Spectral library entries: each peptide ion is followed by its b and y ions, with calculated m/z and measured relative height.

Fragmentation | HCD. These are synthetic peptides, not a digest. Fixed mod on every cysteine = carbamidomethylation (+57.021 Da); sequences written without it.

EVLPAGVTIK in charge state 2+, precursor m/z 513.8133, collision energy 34
685.424[100.0] y7+
343.216[57.1] y7++
229.118[42.3] b2+
588.372[21.8] y6+
798.508[19.5] y8+
517.334[18.2] y5+
361.245[15.0] y3+
147.113[8.2] y1+
260.197[3.5] y2+
399.758[2.7] y8++
342.202[1.8] b3+
460.313[1.7] y4+

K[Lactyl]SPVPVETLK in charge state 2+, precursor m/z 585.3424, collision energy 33
686.408[100.0] y6+
882.529[71.9] y8+
288.155[22.8] b2+
969.562[12.5] y9+
147.113[12.5] y1+
343.708[8.6] y6++
490.287[6.8] y4+
361.245[6.4] y3+
785.477[6.2] y7+
385.208[5.4] b3+
260.197[3.9] y2+
484.277[3.4] b4+
393.242[3.1] y7++
589.356[1.9] y5+
441.768[1.8] y8++
405.224[1.4] b7++
485.284[1.0] y9++

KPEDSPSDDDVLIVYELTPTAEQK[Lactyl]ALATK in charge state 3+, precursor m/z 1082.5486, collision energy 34
1229.674[100.0] y11+
1298.575[73.1] b12+
1185.491[61.3] b11+
1086.422[47.9] b10+
1411.659[36.5] b13+
649.791[26.1] b12++
1330.721[24.5] y12+
1510.727[23.0] b14+
1510.745[23.0] y27++
147.113[21.0] y1+
319.198[20.3] y3+
593.249[18.9] b11++
248.160[18.7] y2+
1031.573[17.8] y9+
703.435[17.7] y6+
706.333[16.8] b13++
503.319[14.9] y5+
543.715[13.9] b10++
615.340[13.8] y11++
1443.805[10.6] y13+
432.282[9.9] y4+
831.493[9.2] y7+
1572.848[8.7] y14+
1735.911[8.6] y15+
1132.621[8.3] y10+
856.368[7.8] b8+
470.225[7.0] b4+
226.155[5.2] b2+

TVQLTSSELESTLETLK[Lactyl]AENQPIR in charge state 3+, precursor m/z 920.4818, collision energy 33
827.437[100.0] y7+
1027.553[79.1] y8+
385.256[52.9] y3+
756.400[42.5] y6+
1241.685[34.7] y10+
329.182[34.2] b3+
1370.727[31.8] y11+
1140.637[27.1] y9+
627.357[24.3] y5+
175.119[24.0] y1+
201.123[15.6] b2+
513.314[14.6] y4+
1483.812[9.8] y12+
442.266[9.8] b4+
1671.891[7.8] y14+
543.314[7.2] b5+
1088.547[7.1] b10+
846.420[6.5] b8+
959.504[6.5] b9+
1584.859[5.4] y13+
514.280[4.2] y8++
836.449[3.8] y14++
1800.934[3.5] y15+
630.346[2.8] b6+
570.822[1.9] y9++
288.203[1.9] y2+
1175.579[1.8] b11+

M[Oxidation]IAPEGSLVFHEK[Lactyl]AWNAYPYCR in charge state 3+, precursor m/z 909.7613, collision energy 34
332.164[100.0] b3+
261.127[99.8] b2+
175.119[56.2] y1+
1115.536[15.0] b19++
1061.534[13.2] b10+
1400.642[5.9] y10+

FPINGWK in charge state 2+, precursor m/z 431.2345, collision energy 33
504.257[100.0] y4+
617.341[97.7] y5+
357.700[91.8] y6++
714.393[66.6] y6+
147.113[48.1] y1+
245.128[39.4] b2+
390.214[38.5] y3+
333.192[12.1] y2+

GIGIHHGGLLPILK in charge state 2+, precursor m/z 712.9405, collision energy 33
955.547[100.0] b10+
478.277[77.1] b5+
470.334[58.6] y4+
260.197[58.4] y2+
526.804[50.3] b11++
947.604[41.6] y9+
1165.684[37.8] b12+
842.463[37.7] b9+
147.113[36.1] y1+
810.545[31.7] y8+
615.336[28.0] b6+
542.835[19.9] y10++
1084.663[15.9] y10+
228.134[15.3] b3+
421.735[12.1] b9++
365.193[11.7] b8++
474.305[11.4] y9++
1278.768[11.1] b13+
583.346[9.3] b12++
627.888[9.1] y12++
729.379[8.5] b8+
672.358[8.4] b7+
1052.600[6.1] b11+
583.418[4.6] y5+
373.281[4.6] y3+
753.523[3.9] y7+
171.113[3.8] b2+
341.218[3.3] b4+
1254.768[2.5] y12+
599.377[2.5] y11++
639.888[2.1] b13++

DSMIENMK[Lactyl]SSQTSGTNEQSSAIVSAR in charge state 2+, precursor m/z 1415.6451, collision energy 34
333.188[100.0] y3+
432.257[75.2] y4+
175.119[50.2] y1+
334.107[44.9] b3+
821.317[34.4] b7+
790.442[33.2] y8+
1507.735[32.7] y15+
545.341[28.4] y5+
1319.655[20.9] y13+

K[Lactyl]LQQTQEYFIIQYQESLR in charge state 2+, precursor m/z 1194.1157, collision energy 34
175.119[100.0] y1+
1036.542[80.5] y8+
1459.758[65.1] y11+
923.458[63.8] y7+
1149.626[59.5] y9+
442.266[56.0] b3+
1296.695[48.6] y10+
795.400[46.6] y6+
314.207[45.9] b2+
1588.801[39.9] y12+
1817.907[29.1] y14+
1716.859[28.9] y13+
632.336[24.2] y5+
288.203[23.6] y2+
375.235[18.6] y3+
504.278[13.8] y4+

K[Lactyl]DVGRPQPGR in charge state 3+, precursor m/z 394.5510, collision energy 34
491.265[100.0] y9++
433.751[98.1] y8++
554.305[51.8] y5+
384.217[27.3] y7++
329.193[19.3] y3+
175.119[15.0] y1+
316.150[9.2] b2+
277.656[7.0] y5++
710.406[3.5] y6+
355.706[2.6] y6++
415.219[1.8] b3+
232.140[1.7] y2+
457.252[1.7] y4+
725.394[1.0] b6+
628.341[0.9] b5+
165.100[0.8] y3++
314.674[0.7] b5++
363.201[0.6] b6++
427.230[0.4] b7++

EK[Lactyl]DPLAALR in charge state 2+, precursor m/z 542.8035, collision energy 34
640.414[100.0] y6+
755.441[39.2] y7+
430.277[29.8] y4+
175.119[25.7] y1+
320.711[13.4] y6++
359.240[12.4] y3+
288.203[7.3] y2+
330.166[4.3] b2+
445.193[2.8] b3+